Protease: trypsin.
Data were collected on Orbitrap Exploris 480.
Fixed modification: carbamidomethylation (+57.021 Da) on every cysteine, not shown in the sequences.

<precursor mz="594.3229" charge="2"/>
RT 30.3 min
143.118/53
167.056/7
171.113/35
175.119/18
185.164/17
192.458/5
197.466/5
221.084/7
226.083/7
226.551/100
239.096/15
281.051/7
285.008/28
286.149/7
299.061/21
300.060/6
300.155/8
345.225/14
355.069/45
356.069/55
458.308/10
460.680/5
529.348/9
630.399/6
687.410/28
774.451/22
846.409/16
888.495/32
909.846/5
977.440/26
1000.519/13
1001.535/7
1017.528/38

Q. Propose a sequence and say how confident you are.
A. AVENSGTAIGLR
Estimated confidence: firm

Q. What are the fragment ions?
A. a2 = 143.118, b2 = 171.113, y1 = 175.119, b3 = 300.155, y3 = 345.225, y4 = 458.308, y5 = 529.348, y6 = 630.399, y7 = 687.410, y8 = 774.451, y9 = 888.495, y10-NH3 = 1000.519, y10 = 1017.528

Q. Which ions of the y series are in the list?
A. y1, y3, y4, y5, y6, y7, y8, y9 and y10.

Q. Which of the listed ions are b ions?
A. b2 and b3.

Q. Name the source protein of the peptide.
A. Proteasome subunit alpha type (FOMPIDRAFT_1022685, S8FND5, Fomitopsis schrenkii), residues 30 to 41.

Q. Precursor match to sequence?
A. The m/z calculates to 594.3226, so the error is +0.5 ppm.